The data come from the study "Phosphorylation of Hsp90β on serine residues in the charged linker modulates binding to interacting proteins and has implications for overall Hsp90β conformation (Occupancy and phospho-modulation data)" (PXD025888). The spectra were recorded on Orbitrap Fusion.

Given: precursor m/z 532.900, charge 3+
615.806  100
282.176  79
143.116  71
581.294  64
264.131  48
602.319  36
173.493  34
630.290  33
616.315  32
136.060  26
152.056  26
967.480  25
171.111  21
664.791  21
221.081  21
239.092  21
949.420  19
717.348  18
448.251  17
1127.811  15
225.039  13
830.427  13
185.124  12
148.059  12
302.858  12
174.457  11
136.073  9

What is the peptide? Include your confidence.
AVS[Phospho]PPHLDGPPS[Phospho]PR[Label:13C(6)15N(4)] (99%)

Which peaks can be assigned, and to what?
282.176 [y2] | 143.116 [a2] | 581.294 [y11-H3PO4^2+] | 602.319 [y6-H3PO4] | 630.290 [y11^2+] | 967.480 [y9-H3PO4] | 171.111 [b2] | 664.791 [y12-H3PO4^2+] | 717.348 [y7-H3PO4] | 448.251 [y4-H3PO4] | 830.427 [y8-H3PO4] | 185.124 [y1]

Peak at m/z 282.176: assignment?
The identity of the m/z 282.176 peak is y2: the last 2 residues (PR), charge 1+.

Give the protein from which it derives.
Protein PML (PML, P29590), residues 516 to 529.

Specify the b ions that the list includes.
b2.